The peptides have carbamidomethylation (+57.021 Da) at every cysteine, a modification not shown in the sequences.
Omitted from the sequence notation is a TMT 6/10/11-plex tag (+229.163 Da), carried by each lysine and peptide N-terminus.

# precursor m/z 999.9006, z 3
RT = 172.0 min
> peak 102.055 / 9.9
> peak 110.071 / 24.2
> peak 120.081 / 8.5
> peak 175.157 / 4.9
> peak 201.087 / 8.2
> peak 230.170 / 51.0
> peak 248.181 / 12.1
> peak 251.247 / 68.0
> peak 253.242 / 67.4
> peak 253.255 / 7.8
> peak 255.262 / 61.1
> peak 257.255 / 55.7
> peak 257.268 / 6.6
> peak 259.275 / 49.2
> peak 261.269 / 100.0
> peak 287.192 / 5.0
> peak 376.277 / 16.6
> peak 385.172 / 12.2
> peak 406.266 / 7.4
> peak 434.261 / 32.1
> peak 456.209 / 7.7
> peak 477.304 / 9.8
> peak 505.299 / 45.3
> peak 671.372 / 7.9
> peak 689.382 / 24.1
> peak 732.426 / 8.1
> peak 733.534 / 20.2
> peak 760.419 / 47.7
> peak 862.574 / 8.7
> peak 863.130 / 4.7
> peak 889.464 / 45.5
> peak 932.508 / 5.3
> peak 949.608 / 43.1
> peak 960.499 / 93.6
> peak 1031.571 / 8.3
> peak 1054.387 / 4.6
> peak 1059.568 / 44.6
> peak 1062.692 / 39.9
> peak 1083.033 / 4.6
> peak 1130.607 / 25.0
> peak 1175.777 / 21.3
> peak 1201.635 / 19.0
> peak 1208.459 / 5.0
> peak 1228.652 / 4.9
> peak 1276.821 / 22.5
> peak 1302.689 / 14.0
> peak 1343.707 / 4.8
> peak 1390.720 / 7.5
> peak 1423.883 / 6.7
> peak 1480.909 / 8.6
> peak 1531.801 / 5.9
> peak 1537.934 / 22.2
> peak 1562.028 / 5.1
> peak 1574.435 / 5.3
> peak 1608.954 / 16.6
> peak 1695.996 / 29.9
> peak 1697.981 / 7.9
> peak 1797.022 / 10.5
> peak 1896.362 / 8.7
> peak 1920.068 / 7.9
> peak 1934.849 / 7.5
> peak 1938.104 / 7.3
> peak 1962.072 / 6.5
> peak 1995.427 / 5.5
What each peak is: y1 +K = 376.277, y2 +K = 733.534, y3 +E = 862.574, y4 +S = 949.608, y5 +L = 1062.692, y6 +I = 1175.777, y7 +T = 1276.821, y8 +F = 1423.883, y9 +G = 1480.909, y10 +G = 1537.934, y11 +A = 1608.954, y12 +S = 1695.996, b1 +G = 287.192, b2 +F = 434.261, b3 +A = 505.299, b5 +PS = 689.382, b6 +A = 760.419, b7 +E = 889.464, b8 +A = 960.499, b9 +V = 1059.568, b10 +A = 1130.607, b11 +A = 1201.635, b12 +T = 1302.689, b5-H2O = 671.372, a2 = 406.266, a3 = 477.304, a6 = 732.426, a8 = 932.508, a9 = 1031.571, int AE = 201.087, int PSAE = 385.172, int PSAEA = 456.209, immonium E = 102.055, immonium F = 120.081, intact tag = 230.170
Top candidate: GFAPSAEAVAATSAGGFTILSEKK
ID confidence: high, 99%
Modifications: only the fixed ones
Formula: C127[13C]12H224N29[15N]3O40
Theoretical neutral mass: 2996.6791 Da
Error: +0.3 ppm
Cleavages seen: 22 of 23
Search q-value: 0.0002

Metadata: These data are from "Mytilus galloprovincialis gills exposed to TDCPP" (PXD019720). The sample under study is from Mytilus galloprovincialis. Sample details: run type: fraction series; material: gills; mixed conditions: control, solvent control (acetone) and TDCPP 10 µg/L at 7 and 28 days; extract: high pH reversed-phase peptide fraction; fraction: fraction 7. Protease for the digest: trypsin. The spectra were recorded on LTQ Orbitrap Elite.